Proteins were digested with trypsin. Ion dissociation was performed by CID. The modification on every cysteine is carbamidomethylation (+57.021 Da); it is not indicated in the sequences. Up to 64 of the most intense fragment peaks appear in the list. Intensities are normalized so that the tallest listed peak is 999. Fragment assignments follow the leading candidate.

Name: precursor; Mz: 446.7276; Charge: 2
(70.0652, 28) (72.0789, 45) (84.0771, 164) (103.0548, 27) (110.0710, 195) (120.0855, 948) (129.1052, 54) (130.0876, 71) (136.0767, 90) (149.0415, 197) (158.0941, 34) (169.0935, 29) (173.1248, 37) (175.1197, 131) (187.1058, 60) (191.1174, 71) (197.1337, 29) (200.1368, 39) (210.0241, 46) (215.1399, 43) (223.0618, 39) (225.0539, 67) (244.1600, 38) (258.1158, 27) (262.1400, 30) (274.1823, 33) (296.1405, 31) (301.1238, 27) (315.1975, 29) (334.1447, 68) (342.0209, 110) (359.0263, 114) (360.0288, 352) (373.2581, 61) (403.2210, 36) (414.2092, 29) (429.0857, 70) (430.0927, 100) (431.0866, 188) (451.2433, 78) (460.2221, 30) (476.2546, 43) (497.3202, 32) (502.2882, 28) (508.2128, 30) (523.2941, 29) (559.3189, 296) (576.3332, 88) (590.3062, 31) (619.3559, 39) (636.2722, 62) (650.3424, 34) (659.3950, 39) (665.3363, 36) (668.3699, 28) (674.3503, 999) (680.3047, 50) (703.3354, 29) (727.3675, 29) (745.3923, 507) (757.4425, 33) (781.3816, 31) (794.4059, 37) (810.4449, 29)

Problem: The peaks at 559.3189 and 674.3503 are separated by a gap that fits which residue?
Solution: The spacing comes out at 115.0314. That corresponds to aspartate (D), residue mass 115.0269.

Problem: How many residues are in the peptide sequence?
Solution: The peptide is 8 residues long.

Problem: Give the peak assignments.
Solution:
V immonium 72.0789
y1-NH3 158.0941
y1 175.1197
a2 191.1174
y2 274.1823
b3 334.1447
y3 373.2581
y5 559.3189
y6 674.3503
y7-H2O 727.3675
y7 745.3923

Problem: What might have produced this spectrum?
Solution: FADGEVVR, 0.99

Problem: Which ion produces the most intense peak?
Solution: m/z 674.3503 = y6; the last 6 residues (DGEVVR), charge 1+.

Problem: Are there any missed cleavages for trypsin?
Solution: Zero missed sites.

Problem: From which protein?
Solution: Delta(14)-sterol reductase LBR (LBR, Q14739), residues 6 to 13.